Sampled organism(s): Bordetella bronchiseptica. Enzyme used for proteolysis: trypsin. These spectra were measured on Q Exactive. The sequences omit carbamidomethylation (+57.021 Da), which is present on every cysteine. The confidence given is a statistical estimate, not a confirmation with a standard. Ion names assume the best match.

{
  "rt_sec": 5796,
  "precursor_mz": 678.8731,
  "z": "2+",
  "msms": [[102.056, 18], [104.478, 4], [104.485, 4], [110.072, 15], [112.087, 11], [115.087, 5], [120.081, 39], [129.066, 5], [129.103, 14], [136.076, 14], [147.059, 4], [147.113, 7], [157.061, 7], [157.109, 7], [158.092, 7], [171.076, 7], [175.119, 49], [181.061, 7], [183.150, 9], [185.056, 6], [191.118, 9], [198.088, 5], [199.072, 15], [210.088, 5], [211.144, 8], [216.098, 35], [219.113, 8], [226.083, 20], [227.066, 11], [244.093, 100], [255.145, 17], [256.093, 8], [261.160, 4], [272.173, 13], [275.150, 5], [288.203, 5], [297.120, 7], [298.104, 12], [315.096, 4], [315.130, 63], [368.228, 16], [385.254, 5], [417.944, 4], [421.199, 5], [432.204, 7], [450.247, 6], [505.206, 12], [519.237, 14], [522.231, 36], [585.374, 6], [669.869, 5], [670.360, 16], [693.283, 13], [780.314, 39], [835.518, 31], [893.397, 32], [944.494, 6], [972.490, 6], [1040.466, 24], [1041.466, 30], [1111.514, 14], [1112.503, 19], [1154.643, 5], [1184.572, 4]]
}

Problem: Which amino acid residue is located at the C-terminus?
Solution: Arginine, symbol R.

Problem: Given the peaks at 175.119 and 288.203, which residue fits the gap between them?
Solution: gap=113.084; residue=leucine or isoleucine (L/I); residue mass=113.084

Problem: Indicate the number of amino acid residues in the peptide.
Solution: 11 residues long.

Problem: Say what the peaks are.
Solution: {"Imm-H": 110.072, "Imm-R-NH3": 112.087, "Imm-Y": 136.076, "y1-H2O": 157.109, "y1-NH3": 158.092, "y1": 175.119, "y2": 288.203, "y3-NH3": 368.228, "y3": 385.254, "b7-H2O 2+": 421.199, "b4-NH3": 505.206, "b4": 522.231, "y5": 585.374, "prec-H2O 2+": 669.869, "prec-NH3 2+": 670.360, "y7": 835.518, "a8": 944.494, "b8": 972.490}

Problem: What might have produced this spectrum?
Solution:
#1 RYSDHISLPIR [0.99]